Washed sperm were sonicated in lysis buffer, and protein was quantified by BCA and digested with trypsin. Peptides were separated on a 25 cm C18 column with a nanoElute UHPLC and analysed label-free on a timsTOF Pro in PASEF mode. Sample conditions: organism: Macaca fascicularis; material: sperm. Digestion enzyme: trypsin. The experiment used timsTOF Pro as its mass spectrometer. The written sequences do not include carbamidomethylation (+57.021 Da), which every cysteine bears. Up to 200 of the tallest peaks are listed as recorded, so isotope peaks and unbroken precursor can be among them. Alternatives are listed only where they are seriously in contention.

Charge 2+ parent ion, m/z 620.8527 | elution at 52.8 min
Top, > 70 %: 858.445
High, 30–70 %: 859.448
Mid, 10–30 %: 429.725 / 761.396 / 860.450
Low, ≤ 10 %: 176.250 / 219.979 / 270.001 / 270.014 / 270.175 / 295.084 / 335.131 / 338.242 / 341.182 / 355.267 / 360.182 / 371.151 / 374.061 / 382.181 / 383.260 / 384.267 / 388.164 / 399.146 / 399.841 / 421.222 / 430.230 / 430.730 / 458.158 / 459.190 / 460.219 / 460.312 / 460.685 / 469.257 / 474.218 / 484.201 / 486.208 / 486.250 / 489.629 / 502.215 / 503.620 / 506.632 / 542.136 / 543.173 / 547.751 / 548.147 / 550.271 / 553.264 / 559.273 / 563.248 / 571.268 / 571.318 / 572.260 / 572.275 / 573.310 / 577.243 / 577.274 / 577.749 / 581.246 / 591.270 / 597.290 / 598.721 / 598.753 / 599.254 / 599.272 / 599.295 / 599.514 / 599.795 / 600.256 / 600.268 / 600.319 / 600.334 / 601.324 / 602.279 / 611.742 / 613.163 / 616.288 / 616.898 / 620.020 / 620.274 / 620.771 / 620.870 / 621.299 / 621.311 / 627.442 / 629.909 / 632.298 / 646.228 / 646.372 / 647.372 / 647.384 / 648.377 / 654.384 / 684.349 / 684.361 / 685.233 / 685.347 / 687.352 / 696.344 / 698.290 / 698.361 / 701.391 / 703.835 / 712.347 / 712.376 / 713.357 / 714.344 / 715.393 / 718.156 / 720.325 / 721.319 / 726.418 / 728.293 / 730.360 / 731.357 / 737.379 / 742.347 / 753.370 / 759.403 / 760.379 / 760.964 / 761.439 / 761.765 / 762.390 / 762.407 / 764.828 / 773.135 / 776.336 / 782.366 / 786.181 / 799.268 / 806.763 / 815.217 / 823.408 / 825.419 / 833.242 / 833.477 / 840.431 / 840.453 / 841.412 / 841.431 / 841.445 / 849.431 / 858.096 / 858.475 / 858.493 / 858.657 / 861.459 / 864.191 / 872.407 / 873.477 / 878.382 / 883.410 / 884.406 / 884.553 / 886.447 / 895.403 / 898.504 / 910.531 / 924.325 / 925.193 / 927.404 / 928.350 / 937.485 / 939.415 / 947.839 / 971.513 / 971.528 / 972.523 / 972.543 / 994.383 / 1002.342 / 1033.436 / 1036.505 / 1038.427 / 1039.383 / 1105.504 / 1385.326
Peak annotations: b3 270.18, y3-H2O 355.27, b4 383.26, b4 isotope 384.27, internal PN[+0.9840]GE 399.15, y8++ 429.73, y8++ isotope 430.23, y8++ 2nd isotope 430.73, y4 460.31, y6 646.37, y6 isotope 647.37, y7 761.40, y8-H2O 840.43, y8-NH3 841.41, y8-H2O isotope 841.43, y8 858.45, y9 971.53, y9 isotope 972.52
First choice: GVLIPN[+0.9840]GESLLK
How sure: medium
Measured neutral mass: 1239.691 Da